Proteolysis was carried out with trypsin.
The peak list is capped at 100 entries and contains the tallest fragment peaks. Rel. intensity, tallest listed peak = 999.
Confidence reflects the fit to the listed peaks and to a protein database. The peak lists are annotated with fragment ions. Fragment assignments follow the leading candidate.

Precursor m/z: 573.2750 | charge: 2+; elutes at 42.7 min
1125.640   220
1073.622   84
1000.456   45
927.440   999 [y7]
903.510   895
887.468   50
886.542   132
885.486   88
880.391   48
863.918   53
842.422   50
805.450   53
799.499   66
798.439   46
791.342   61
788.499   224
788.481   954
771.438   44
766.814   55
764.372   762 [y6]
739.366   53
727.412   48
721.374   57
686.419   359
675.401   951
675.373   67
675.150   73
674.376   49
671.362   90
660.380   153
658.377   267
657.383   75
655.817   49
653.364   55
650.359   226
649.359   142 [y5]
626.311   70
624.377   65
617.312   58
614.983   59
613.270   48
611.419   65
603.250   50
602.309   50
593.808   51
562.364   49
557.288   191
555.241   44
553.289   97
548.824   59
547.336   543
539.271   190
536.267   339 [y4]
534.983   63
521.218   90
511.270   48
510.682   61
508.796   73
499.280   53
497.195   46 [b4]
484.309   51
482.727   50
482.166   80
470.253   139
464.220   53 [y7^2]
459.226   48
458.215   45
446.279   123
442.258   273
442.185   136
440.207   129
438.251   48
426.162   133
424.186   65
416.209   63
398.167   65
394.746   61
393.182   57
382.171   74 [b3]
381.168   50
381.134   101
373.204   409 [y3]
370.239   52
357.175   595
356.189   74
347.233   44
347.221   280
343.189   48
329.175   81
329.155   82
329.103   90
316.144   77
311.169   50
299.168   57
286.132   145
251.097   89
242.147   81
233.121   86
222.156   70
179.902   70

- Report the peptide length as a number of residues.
  A total of 9 residues.

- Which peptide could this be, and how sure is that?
  1. AFYDIYPEK (near certain, 99%)

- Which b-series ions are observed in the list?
  b3 and b4.

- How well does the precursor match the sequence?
  The error is -7.5 ppm, given a calculated m/z of 573.2793.

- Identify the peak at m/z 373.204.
  m/z 373.204 is labelled y3, which refers to the last 3 residues (PEK), charge 1+.